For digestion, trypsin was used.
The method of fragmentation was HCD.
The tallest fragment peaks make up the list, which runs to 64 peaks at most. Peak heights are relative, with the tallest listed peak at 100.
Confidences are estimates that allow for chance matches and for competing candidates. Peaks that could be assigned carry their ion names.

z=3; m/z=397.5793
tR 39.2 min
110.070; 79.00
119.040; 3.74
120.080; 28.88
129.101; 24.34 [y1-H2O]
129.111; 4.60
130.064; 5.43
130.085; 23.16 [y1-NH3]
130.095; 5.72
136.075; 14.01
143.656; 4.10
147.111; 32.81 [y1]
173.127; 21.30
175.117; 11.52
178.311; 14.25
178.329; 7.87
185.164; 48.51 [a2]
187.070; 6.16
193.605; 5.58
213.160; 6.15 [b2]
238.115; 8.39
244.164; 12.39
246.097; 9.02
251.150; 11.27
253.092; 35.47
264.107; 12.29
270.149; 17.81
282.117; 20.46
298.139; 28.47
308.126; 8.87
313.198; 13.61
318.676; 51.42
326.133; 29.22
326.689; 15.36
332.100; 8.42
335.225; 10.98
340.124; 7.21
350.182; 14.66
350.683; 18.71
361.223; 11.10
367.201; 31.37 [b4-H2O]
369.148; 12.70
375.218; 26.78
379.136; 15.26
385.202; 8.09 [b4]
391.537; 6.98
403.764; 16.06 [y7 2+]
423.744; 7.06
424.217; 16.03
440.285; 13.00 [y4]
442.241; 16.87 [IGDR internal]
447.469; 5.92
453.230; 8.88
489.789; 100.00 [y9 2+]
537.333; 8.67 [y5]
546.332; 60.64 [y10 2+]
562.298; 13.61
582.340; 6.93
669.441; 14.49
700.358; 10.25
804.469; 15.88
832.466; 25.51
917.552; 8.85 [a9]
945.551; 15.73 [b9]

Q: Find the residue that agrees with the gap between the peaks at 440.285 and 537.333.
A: For a gap of 97.048, the match is proline (P), with residue mass 97.053.

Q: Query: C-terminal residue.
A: Lysine (K).

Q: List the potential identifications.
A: VIGDRLPPPVK
Est. probability: 0.99

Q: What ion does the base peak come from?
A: It is y9 2+ at m/z 489.789: the last 9 residues (GDRLPPPVK), charge 2+.